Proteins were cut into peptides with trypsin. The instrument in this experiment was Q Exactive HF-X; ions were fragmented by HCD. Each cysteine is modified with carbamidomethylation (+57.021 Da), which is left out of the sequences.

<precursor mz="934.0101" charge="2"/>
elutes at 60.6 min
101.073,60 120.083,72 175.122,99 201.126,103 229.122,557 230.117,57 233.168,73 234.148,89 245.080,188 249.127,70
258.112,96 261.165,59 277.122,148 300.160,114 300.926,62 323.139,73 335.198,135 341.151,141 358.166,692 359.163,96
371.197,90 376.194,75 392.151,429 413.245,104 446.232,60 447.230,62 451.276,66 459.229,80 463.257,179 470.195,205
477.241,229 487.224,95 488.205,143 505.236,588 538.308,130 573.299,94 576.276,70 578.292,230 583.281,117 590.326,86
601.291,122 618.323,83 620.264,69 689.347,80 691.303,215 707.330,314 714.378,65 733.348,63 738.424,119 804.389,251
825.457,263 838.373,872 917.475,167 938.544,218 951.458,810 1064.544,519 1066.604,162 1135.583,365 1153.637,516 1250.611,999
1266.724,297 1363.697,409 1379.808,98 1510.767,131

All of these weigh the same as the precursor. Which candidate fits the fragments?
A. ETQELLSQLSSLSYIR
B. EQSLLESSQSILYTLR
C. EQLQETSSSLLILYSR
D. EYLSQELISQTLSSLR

A, peptide ETQELLSQLSSLSYIR.

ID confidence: near certain
Interpreted peaks:
immonium Q	101.073
y1	175.122
b3-H2O	341.151
b3	359.163
int(QEL)	371.197
y3	451.276
b4-H2O	470.195
b4	488.205
y4	538.308
a5	573.299
b5-H2O	583.281
b5	601.291
b6	714.378
y6	738.424
y7	825.457
y8	938.544
y9	1066.604
y10	1153.637
y11	1266.724
y12	1379.808